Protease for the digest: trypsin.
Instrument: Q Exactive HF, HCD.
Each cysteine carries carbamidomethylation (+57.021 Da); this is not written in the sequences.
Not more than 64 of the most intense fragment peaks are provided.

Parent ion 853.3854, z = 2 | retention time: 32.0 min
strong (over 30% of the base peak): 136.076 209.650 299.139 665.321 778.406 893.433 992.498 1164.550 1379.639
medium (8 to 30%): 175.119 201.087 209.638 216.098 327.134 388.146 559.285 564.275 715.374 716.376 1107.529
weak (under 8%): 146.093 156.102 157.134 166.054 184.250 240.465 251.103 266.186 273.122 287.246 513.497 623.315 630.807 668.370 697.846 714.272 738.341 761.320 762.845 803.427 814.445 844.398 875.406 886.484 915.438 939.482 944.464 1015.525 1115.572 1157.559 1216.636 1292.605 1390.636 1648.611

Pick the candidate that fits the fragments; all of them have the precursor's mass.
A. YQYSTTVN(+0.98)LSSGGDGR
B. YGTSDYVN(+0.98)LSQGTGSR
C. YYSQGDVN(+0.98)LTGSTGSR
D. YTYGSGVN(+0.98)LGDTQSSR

Option C. Ion matches (b and y): 2 for A, 1 for B, 12 for C and 1 for D.

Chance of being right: 0.99
Fragment annotation: 893.433: y9; 1164.550: y12; 299.139: a2; 136.076: Imm-Y; 665.321: y7; 992.498: y10; 778.406: y8; 1379.639: y14; 327.134: b2; 564.275: y6; 216.098: SQ internal; 175.119: y1; 1107.529: y11; 388.146: SQGD internal; 714.272: b6; 762.845: y15-H2O++; 1292.605: y13; 273.122: SQG internal; 251.103: YS internal